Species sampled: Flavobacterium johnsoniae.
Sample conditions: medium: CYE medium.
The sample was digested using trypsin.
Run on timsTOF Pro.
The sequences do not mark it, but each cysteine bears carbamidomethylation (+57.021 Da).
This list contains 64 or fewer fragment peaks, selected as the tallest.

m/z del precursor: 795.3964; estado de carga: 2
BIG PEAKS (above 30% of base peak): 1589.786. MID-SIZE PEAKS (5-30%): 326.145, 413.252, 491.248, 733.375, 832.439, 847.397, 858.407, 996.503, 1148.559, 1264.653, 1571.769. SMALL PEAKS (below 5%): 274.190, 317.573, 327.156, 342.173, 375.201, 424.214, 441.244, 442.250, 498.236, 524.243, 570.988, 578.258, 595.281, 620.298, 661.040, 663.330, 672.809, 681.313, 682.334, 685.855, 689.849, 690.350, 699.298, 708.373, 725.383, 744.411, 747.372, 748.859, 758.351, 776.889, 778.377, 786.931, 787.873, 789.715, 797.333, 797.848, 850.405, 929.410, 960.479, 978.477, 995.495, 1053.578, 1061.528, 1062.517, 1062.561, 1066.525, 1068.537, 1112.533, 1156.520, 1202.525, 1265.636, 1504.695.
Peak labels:
  491.248 y(4)
  620.298 y(5) +E
  733.375 y(6) +L
  832.439 y(7) +V
  995.495 y(8) +Y
  1066.525 y(9) +A
  1264.653 y(11) +PT
  689.849 y(12)++ +N
  326.145 b(3) +PNN
  524.243 b(5) +PT
  595.281 b(6) +A
  758.351 b(7) +Y
  978.477 y(8)-NH3
  578.258 b(6)-NH3
  1589.786 prec
  690.350 y(12)++ isotope
Rank 1: PNNPTAYVLESQEK
ID confidence: very strong, 99%
Lower-ranked matches: -
PTMs: none
Chemical formula: C69H108N18O25
Monoisotopic mass: 1588.7733 Da
Precursor error: +3.1 ppm
Bonds covered: 8 of 13
Protein match: PrcB C-terminal (SAMN05444388_10351, A0A1M5KFK6)
Protein's organism: Flavobacterium johnsoniae
Stretches of unproven order: P1-N2, P4-T5, S11-K14